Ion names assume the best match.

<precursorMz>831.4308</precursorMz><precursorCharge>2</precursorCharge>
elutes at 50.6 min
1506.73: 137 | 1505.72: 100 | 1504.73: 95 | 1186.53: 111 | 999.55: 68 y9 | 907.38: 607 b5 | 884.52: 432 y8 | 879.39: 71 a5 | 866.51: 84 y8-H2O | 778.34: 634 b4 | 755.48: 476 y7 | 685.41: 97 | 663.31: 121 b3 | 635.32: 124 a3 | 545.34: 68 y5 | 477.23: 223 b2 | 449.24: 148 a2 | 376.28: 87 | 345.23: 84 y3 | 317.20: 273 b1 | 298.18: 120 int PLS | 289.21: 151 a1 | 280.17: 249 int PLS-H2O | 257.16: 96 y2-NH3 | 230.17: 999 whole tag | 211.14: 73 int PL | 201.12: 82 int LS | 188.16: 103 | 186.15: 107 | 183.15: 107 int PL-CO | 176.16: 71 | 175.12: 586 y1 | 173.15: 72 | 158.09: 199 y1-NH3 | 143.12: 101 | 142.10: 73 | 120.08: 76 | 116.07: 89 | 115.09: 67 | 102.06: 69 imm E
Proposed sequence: [TMT6plex]-SC[Carbamidomethyl]WDEPLSIAVR - confident, 99%
Mods: a TMT 6/10/11-plex tag on the N-terminus and carbamidomethylation on C2
Molecular formula: C70[13C]4H117N18[15N]O22S
Monoisotopic mass: 1660.8446 Da
Mass error: +1.5 ppm
Explained intensity: 82%
Bonds covered: 8 of 11
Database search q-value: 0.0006
Measured neutral mass: 1660.847 Da
Stretches of unproven order: P6-L7, S8-I9, A10-V11

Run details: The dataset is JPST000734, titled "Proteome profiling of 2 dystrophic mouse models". Species sampled: Mus musculus. Recorded for this sample: strain: C57BL/6 background; material: tibialis anterior muscle; health: mixed: healthy and Duchenne muscular dystrophy models; time: 80 weeks of age; multiplexed genotypes: wild type, mdx, mdx52 (3 mice each); fraction: IEF fraction 40. The digest was prepared with trypsin. How were the spectra acquired? On Q Exactive, using HCD.